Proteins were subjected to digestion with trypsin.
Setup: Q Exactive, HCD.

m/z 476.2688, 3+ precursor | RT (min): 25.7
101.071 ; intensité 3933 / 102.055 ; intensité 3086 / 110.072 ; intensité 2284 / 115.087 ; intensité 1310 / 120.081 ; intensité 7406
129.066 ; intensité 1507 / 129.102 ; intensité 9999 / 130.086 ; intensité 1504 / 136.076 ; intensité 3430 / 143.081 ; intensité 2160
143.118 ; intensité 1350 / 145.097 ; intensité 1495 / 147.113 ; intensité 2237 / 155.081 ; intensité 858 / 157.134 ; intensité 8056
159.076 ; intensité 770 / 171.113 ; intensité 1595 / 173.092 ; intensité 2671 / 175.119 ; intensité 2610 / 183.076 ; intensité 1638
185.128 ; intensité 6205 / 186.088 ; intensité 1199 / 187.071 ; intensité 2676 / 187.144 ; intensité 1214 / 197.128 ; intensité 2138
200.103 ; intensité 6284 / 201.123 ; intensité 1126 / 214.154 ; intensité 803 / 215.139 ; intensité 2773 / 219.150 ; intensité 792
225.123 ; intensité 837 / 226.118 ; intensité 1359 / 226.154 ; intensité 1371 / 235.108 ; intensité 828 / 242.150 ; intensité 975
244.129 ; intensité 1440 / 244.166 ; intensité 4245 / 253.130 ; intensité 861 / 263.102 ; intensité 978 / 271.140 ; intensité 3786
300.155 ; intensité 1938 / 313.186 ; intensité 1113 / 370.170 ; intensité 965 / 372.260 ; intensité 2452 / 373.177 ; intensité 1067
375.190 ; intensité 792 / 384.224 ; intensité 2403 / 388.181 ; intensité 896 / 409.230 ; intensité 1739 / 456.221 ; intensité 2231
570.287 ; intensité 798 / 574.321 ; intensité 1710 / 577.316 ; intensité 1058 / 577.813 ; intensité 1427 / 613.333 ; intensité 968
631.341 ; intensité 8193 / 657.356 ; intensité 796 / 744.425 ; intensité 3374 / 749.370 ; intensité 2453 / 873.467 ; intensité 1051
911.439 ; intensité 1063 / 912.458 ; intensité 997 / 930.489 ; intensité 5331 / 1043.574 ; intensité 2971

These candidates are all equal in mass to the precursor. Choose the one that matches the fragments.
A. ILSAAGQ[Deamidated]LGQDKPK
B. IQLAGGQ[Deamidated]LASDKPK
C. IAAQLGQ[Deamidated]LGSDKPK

C
Matched ions (b and y): 4 for A, 6 for B and 12 for C.

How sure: 0.99
Annotated peaks:
101.07 immonium Q
129.10 y1-H2O
130.09 y1-NH3
147.11 y1
157.13 a2
185.13 b2
226.15 y2-H2O
244.17 y2
271.14 int. AAQ
300.16 int. LGQ[Deamidated]
313.19 int. AQL
372.26 y3
384.22 b4
388.18 int. GSDK
574.32 y5
577.32 y11-H2O(2+)
577.81 y11-H2O(2+)+i
613.33 y6-H2O
631.34 y6
657.36 y13(2+)
744.43 y7
873.47 y8
930.49 y9
1043.57 y10